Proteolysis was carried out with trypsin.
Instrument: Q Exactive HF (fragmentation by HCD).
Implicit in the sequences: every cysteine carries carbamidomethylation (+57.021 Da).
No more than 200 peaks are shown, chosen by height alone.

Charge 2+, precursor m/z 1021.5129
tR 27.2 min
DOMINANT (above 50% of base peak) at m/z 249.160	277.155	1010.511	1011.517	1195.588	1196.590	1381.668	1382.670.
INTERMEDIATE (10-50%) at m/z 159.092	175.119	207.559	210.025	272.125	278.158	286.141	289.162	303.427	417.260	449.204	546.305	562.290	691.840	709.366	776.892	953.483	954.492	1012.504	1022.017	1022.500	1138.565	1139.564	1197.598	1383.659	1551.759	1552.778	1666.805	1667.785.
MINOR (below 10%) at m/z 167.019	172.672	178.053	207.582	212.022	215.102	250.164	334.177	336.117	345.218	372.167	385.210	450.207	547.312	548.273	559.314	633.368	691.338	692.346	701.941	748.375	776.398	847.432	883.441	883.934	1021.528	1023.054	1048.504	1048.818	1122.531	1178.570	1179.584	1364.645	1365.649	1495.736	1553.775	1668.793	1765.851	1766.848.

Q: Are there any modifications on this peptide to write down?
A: No.

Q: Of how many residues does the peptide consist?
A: 17 amino acid residues.

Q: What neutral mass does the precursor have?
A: It is 2041.011 Da, since (m/z − 1.00728) × 2 gives that value.

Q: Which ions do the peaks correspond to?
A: 1196.590 y10 13C, 1195.588 y10, 1382.670 y11 13C, 1381.668 y11, 249.160 a2, 1010.511 y8, 277.155 b2, 1011.517 y8 13C, 417.260 y3, 1138.565 y9, 159.092 immonium W, 1197.598 y10 13C2, 953.483 y7, 175.119 y1, 1666.805 y14, 954.492 y7 13C, 1551.759 y13, 286.141 int(DGL), 272.125 int(VDG), 289.162 y2, 1139.564 y9 13C, 709.366 y5, 546.305 y4, 1012.504 parent-18^2+, 278.158 b2 13C, 385.210 int(LVDG), 1766.848 y15 13C, 1365.649 y11-17 13C, 691.338 y11^2+, 1364.645 y11-17, 548.273 b5, 1178.570 y10-17, 547.312 y4 13C, 776.398 y13^2+, 250.164 a2 13C, 1765.851 y15, 883.441 y15^2+, 372.167 int(WGQ), 847.432 b7, 215.102 int(VD)

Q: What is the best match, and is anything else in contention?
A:
  YLVDGLWGQGPFYEKNR [0.99]

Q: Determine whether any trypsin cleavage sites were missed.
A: Number missed: 1, directly after K15.